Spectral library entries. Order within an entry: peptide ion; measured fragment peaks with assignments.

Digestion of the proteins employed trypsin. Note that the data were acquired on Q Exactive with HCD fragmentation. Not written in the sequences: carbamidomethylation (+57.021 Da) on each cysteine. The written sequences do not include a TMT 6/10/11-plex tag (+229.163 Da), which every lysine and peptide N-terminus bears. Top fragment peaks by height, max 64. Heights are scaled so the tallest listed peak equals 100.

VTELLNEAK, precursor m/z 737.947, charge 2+
110.071,21
112.112,4
120.081,9
136.076,8
141.102,5
156.077,3
159.091,5
169.097,7
173.150,11
175.119,8
175.156,5
183.149,14
186.153,7
188.160,6
211.144,12
229.166,4
230.170,100 <tag ion>
235.118,3
245.181,4
248.180,28
253.130,3
301.243,19 <a1>
306.668,5
315.259,4
320.666,7
329.238,20 <b1>
343.254,7
376.276,34 <y1>
390.714,4
404.711,9
409.207,4
430.287,8 <b2>
447.313,23 <y2>
489.360,3
503.266,7
518.350,12
531.334,5 <a3>
559.330,19 <b3>
576.356,5 <y3>
612.331,4
617.419,9
640.324,10
672.412,13 <b4>
690.398,9 <y4>
700.455,4
713.394,3
728.946,4 <p-H2O++>
729.437,5 <p-NH3++>
785.497,7 <b5>
803.482,9 <y5>
899.543,3 <b6>
916.563,5 <y6>
1023.524,3
1028.584,4 <b7>
1099.622,3 <b8>
1145.645,3
1146.655,10 <y8>
1233.666,5
1245.731,4
1303.752,3
1316.766,3
1318.768,8
1319.776,18
1320.773,20
Probability: 0.99